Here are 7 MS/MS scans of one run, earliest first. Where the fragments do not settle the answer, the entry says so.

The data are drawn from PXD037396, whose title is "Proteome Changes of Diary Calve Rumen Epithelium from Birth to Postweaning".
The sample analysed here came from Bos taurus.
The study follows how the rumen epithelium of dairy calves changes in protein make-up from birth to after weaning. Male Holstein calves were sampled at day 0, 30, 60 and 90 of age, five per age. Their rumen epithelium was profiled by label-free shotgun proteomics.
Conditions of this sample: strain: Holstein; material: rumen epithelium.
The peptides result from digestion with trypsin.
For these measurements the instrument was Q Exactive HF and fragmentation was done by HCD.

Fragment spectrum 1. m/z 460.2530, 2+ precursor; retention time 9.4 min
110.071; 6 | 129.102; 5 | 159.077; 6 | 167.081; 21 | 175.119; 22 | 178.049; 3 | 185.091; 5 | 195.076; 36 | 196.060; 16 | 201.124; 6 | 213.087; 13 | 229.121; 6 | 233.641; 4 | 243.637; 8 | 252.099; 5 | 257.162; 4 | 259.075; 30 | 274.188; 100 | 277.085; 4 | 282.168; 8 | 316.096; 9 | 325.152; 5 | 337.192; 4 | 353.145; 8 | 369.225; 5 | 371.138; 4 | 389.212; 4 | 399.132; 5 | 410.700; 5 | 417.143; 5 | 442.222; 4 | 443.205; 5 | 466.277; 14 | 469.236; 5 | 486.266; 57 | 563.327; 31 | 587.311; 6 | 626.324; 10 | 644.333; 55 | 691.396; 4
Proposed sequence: VEQPPPPR
Probability: 0.99
Ion assignments:
y(1)	175.119
a(2)	201.124
b(2)	229.121
y(4)^2+	233.641
y(5)^2+	282.168
y(3)	369.225
y(4)	466.277
y(5)	563.327
y(6)	691.396

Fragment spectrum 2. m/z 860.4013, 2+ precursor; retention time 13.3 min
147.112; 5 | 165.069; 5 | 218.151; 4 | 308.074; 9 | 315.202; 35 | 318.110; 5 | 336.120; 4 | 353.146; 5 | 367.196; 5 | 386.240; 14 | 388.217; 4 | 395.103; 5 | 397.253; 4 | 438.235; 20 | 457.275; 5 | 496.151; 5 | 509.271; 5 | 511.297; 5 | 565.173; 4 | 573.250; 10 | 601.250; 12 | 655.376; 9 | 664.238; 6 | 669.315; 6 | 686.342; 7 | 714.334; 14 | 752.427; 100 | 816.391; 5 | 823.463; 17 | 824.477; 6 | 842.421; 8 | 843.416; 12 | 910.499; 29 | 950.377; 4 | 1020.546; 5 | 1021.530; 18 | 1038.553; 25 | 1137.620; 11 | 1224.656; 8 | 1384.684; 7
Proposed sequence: TSM(ox)C(cam)SVQSAPPTAAPAK
Probability: 0.99
Ion assignments:
y(1)	147.112
y(2)	218.151
int(M(ox)C(cam))	308.074
y(3)	315.202
b(3)-18	318.110
b(3)	336.120
int(APPT)	367.196
y(4)	386.240
int(SM(ox)C(cam))	395.103
int(PPTAA)	438.235
y(5)	457.275
b(4)	496.151
int(PTAAPA)	509.271
b(5)-18	565.173
y(7)	655.376
b(6)-18	664.238
y(8)	752.427
y(9)	823.463
y(10)	910.499
b(9)-18	950.377
y(11)-18	1020.546
y(11)-17	1021.530
y(11)	1038.553
y(12)	1137.620
y(13)	1224.656
y(14)	1384.684

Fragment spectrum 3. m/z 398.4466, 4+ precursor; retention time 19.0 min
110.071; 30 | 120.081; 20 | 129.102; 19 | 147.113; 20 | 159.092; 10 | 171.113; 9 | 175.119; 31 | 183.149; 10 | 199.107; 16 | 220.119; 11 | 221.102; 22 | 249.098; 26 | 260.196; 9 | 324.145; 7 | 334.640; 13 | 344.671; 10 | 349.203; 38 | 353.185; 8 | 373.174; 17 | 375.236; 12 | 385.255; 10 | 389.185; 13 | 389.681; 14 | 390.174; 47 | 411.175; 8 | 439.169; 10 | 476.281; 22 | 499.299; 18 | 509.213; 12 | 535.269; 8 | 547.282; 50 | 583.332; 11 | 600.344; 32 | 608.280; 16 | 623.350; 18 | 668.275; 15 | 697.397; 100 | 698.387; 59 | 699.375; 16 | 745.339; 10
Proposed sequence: VSWHPLSADEGQHK
Probability: 0.50
Ion assignments:
immonium H	110.071
y(1)-18	129.102
y(1)	147.113
immonium W	159.092

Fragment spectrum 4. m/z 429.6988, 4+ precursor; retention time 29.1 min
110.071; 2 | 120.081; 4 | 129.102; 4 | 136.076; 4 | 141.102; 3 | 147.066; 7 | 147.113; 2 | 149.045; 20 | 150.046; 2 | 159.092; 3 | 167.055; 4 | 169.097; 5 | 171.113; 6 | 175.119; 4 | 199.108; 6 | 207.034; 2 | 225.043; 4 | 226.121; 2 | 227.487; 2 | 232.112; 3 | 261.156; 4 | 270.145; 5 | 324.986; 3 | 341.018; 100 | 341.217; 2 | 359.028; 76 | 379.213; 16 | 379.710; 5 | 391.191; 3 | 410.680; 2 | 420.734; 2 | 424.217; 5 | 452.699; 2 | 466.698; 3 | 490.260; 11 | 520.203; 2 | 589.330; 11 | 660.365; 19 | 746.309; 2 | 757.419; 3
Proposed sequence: MNHHPEWFNVYNK
Probability: 0.90
Ion assignments:
immonium H	110.071
immonium F	120.081
y(1)-18	129.102
immonium Y	136.076
y(1)	147.113
immonium W	159.092
y(2)	261.156
y(3)	424.217
b(7)^2+	466.698
b(4)	520.203
b(6)	746.309

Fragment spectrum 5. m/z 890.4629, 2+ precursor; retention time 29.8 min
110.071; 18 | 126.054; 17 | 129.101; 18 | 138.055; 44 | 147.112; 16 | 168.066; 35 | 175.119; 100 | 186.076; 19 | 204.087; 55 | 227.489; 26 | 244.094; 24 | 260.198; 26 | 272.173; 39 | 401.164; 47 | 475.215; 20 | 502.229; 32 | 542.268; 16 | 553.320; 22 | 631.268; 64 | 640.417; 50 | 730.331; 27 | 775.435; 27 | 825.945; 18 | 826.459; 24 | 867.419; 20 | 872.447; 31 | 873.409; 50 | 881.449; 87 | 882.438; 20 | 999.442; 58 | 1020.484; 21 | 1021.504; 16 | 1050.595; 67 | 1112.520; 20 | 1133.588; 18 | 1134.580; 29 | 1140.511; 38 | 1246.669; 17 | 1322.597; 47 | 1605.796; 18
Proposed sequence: ELC(cam)GGGRPSPEPAALLR
Probability: 0.90
Ion assignments:
y(1)	175.119
y(6)	640.417
b(7)	730.331
y(16)^2+	825.945
parent-18^2+	881.449
y(10)	1050.595
a(11)	1112.520
b(11)	1140.511
y(12)-17	1246.669
b(16)	1605.796

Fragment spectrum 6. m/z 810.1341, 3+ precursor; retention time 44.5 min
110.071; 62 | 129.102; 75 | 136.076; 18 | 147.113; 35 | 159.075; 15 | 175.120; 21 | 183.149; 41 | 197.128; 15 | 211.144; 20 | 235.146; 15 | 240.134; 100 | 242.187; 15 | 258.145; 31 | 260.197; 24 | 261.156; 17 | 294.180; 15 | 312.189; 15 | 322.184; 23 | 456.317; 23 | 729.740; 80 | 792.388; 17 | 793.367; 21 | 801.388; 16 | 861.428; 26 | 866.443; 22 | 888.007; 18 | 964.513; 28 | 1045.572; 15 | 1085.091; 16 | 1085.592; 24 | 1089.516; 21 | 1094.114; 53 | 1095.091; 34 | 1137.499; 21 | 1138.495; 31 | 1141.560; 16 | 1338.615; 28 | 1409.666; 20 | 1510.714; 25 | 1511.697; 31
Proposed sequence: KLPSVEGLHAIVVSDRDGVPVIK
Probability: 0.90
Ion assignments:
immonium H	110.071
y(1)-18	129.102
y(1)	147.113
b(2)	242.187
y(2)	260.197
int(LHA)	322.184
y(4)	456.317
y(21)^3+	729.740
y(17)^2+	888.007
y(20)^2+	1045.572
b(21)^2+	1085.091
y(10)	1085.592
y(21)^2+	1094.114

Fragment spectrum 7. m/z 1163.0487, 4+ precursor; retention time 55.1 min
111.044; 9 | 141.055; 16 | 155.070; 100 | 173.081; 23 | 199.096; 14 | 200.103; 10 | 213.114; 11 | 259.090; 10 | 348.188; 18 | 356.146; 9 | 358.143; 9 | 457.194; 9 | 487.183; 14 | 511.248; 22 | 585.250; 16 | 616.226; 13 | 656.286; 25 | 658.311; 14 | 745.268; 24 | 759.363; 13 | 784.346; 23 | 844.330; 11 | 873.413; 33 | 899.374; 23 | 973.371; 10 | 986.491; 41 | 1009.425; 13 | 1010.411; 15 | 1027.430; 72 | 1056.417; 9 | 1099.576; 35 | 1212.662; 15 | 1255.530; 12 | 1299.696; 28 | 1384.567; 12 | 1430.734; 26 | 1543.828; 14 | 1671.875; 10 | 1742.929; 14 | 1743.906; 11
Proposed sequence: PEETQAQDQPMEEEEVETFAFQAEIAQLMSLIINTFYSNK
Probability: 0.99
Ion assignments:
int(QA)	200.103
int(EE)	259.090
y(3)	348.188
b(3)	356.146
int(PME)	358.143
b(4)	457.194
int(PMEE)	487.183
y(4)	511.248
b(5)	585.250
int(PMEEE)	616.226
b(6)	656.286
y(5)	658.311
int(PMEEEE)	745.268
y(6)	759.363
b(7)	784.346
y(7)	873.413
b(8)	899.374
y(8)	986.491
b(9)-18	1009.425
b(9)-17	1010.411
b(9)	1027.430
y(9)	1099.576
y(10)	1212.662
b(11)	1255.530
y(11)	1299.696
b(12)	1384.567
y(12)	1430.734
y(13)	1543.828
y(14)	1671.875
y(15)	1742.929